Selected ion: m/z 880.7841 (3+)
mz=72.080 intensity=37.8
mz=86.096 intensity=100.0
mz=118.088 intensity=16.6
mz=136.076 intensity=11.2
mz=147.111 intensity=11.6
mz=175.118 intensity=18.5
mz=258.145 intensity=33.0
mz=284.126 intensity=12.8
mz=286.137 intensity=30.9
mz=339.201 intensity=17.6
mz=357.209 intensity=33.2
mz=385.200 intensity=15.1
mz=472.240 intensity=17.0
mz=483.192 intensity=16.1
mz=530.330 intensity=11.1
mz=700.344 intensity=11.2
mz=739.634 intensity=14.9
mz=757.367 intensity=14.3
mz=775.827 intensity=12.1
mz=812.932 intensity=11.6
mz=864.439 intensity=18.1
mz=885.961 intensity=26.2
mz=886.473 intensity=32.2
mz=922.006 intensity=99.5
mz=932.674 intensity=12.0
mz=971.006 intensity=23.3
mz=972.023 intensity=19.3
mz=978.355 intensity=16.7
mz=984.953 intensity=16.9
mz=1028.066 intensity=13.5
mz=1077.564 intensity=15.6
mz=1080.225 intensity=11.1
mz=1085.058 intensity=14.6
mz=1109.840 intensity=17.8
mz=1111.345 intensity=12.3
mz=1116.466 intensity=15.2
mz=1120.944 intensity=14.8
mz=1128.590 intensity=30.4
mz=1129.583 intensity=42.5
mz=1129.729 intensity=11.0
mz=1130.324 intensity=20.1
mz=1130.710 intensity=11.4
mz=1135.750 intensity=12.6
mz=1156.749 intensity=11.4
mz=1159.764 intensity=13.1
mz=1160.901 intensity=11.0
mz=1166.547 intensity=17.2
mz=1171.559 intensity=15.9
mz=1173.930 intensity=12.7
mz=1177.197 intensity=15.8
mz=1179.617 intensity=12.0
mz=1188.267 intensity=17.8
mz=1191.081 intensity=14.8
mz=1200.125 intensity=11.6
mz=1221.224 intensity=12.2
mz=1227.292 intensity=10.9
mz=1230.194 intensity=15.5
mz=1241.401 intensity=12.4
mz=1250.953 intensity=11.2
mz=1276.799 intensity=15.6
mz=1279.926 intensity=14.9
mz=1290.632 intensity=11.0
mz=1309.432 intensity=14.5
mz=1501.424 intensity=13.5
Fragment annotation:
175.118: y1
530.330: y4
885.961: y17++
971.006: y19++
1085.058: y21++
1128.590: y22++
286.137: b3
385.200: b4
472.240: b5
700.344: b7
757.367: b8
1077.564: y11-H2O
258.145: a3
357.209: a4
72.080: imm(V)
86.096: imm(L/I)
ID: N[Deamidated]GLVSDLGIFDQVVSTGGGGHVELLR (85%)
Modified residues: deamidation on N1
Precursor mass error: -9.5 ppm
Matched intensity: 35%
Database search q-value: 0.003
Order taken from the database: N1-L3, D6-L7, F10-V22, E23-L25

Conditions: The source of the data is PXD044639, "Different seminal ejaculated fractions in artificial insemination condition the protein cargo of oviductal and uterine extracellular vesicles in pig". Sample origin: Sus scrofa domesticus. Sample details: strain: Large White x Landrace crossbred sows; time: day 6 after onset of estrus or insemination; method: Agilent 6550 Q-TOF, reversed-phase C18, positive ESI, auto MS/MS. The sample was digested using trypsin. Ion dissociation was performed by CID.